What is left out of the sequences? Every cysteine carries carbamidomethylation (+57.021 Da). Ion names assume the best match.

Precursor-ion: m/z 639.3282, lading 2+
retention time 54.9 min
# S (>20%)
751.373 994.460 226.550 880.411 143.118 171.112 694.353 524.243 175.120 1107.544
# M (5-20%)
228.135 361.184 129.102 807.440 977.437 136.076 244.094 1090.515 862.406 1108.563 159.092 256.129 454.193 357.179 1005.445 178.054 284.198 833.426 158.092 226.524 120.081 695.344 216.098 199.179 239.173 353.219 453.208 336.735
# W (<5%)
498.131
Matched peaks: y1 = 175.120, y3 = 361.184, y4 = 524.243, y6 = 694.353, y7 = 751.373, y8 = 880.411, y9 = 994.460, y10 = 1107.544, b2 = 171.112, b3 = 284.198, y1-NH3 = 158.092, y8-H2O = 862.406, y9-NH3 = 977.437, y10-NH3 = 1090.515, a2 = 143.118, int. NE-CO = 216.098, int. LN = 228.135, int. NE = 244.094, int. LNE = 357.179, imm(Y) = 136.076
Proposed peptide: GLLNEGGLYGER - firm, 99%
Modifications: none
Calculated monoisotopic mass: 1276.6412 Da
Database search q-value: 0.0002
Protein match: beta-galactosidase (FOMPIDRAFT_1152995, S8EYH2)
Position in protein: 862-873
Measured neutral mass: 1276.642 Da

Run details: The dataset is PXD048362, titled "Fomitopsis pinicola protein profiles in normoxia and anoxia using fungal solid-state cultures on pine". The sample is from Fomitopsis pinicola. Proteins were subjected to digestion with trypsin. Data were collected on Orbitrap Exploris 480.